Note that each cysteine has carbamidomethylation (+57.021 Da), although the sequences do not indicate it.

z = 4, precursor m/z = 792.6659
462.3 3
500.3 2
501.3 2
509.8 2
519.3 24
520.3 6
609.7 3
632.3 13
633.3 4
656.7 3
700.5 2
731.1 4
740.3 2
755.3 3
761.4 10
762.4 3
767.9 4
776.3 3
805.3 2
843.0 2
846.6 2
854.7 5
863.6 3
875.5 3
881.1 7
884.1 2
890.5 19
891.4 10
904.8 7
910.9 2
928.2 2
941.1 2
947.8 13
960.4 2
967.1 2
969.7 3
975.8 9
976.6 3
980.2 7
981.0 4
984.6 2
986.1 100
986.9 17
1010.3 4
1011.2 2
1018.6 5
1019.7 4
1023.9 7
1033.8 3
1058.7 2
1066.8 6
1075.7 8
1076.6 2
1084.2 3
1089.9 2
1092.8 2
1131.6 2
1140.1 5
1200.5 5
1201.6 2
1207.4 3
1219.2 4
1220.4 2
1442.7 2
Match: VIDEANLTKTDLEHQIESLKEELGSLSR
Conf.: confident
Elemental formula: C135H227N37O50
Monoisotopic mass: 3166.6358 Da
Mass error: -0.4 ppm
Intensity explained: 62%
Bonds covered: 12 of 27
Order not fixed by the main ion series: V1-I2, E4-D11, L12-E13, H14-I16, E17-S18, S25-R28
Fragment matches: 462.3 y4; 519.3 y5; 632.3 y6; 761.4 y7; 890.5 y8; 1018.6 y9; 1131.6 y10; 863.6 y15(2+); 947.8 y25(3+); 986.1 y26(3+); 1200.5 b11; 1442.7 b13; 910.9 b16(2+); 1075.7 b19(2+); 500.3 a5; 975.8 b17(2+) or y17-H2O(2+); 520.3 y5+i; 633.3 y6+i; 762.4 y7+i; 891.4 y8+i; 1019.7 y9+i

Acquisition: Source organism: Rattus norvegicus. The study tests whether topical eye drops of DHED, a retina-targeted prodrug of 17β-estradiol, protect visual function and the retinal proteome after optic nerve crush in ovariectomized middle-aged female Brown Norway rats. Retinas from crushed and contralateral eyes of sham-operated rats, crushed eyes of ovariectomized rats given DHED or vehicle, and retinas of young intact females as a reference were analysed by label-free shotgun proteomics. Conditions of this sample: strain: Brown Norway; material: retina. Cleavage enzyme: trypsin. MS/MS acquired on LTQ Orbitrap Velos. Fragment tolerance: 0.5 m/z.